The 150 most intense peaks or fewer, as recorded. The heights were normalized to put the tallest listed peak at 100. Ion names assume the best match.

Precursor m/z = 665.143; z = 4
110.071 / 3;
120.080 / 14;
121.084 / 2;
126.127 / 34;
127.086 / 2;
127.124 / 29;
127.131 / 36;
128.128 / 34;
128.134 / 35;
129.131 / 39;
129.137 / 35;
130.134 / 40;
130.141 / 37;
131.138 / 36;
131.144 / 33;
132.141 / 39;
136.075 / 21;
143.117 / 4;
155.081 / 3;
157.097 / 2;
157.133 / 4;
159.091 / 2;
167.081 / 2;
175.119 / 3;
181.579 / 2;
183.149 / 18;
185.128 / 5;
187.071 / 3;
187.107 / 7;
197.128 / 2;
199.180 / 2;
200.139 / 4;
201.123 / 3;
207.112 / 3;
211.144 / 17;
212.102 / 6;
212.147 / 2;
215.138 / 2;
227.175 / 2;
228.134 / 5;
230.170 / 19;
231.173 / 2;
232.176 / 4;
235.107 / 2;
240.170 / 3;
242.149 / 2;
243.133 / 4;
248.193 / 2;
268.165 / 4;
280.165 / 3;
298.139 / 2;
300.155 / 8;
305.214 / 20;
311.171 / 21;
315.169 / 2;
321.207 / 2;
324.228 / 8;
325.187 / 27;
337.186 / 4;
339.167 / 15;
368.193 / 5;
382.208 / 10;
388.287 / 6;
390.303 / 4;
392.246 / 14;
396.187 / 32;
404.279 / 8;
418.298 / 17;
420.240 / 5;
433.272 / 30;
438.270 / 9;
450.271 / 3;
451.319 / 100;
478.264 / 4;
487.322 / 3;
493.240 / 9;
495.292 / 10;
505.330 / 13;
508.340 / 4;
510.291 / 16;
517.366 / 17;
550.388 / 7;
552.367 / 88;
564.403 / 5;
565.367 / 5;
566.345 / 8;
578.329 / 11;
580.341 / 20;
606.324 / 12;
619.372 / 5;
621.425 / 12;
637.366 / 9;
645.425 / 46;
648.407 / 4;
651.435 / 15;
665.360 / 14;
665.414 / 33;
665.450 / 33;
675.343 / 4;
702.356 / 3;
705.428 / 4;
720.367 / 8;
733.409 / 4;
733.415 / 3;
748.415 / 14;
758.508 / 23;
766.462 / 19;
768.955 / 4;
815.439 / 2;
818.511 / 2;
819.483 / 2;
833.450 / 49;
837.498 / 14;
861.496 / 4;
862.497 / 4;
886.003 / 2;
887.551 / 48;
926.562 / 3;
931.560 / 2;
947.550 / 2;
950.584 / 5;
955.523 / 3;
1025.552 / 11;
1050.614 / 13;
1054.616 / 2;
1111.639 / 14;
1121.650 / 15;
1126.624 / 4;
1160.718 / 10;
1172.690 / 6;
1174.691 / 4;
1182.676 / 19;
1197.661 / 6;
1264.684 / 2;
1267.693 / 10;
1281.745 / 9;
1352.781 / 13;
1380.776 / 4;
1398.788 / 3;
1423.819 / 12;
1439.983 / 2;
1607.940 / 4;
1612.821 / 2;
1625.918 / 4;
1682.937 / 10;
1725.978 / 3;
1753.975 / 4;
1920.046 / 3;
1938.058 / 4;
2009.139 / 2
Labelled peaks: no ion series assigned
Candidate: unidentified

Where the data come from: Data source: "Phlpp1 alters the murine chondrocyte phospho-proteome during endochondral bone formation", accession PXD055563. The sample under study is from Mus musculus. Conditions of this sample: material: chondrocytes; extract: total protein (unenriched); fraction: 01. Digestion: trypsin. The data come from Orbitrap Fusion Lumos.